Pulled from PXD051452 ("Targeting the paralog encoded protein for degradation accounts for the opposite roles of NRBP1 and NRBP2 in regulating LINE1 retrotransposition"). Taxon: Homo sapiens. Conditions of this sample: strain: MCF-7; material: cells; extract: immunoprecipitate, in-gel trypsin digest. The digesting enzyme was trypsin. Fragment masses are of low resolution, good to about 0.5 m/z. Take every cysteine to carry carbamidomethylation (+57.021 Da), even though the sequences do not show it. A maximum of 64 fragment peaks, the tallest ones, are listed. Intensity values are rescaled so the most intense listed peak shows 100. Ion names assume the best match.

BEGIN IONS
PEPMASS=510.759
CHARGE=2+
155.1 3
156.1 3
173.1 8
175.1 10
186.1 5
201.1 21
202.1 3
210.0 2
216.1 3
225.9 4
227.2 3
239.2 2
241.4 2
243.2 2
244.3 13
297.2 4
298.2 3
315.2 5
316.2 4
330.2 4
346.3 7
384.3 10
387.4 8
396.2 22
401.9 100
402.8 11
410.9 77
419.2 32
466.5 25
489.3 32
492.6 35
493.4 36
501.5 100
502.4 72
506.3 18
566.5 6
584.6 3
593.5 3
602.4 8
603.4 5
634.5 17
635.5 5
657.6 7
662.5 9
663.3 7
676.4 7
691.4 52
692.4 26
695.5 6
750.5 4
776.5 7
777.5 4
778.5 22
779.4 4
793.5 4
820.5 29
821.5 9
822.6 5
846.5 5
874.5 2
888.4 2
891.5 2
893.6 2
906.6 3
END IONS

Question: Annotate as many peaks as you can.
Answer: a2 (173.1), y1 (175.1), b2 (201.1), b3 (330.2), y6++ (346.3), b4 (387.4), y7++ (410.9), y3 (419.2), y8-H2O++ (466.5), prec-H2O++ (501.5), y4 (506.3), b6 (602.4), y5 (634.5), y5 M+1 (635.5), y6 (691.4), y6 M+1 (692.4), y7 (820.5), y7 M+1 (821.5), b8 (846.5)

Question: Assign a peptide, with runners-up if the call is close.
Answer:
  AEEGKSPFR (99%)

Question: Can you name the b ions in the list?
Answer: b2, b3, b4, b6 and b8.

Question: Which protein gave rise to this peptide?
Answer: Zinc finger protein 609 (ZNF609, O15014), residues 753 to 761.

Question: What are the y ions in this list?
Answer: y1, y3, y4, y5, y6 and y7.

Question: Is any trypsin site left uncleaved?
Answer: 1, namely after K5.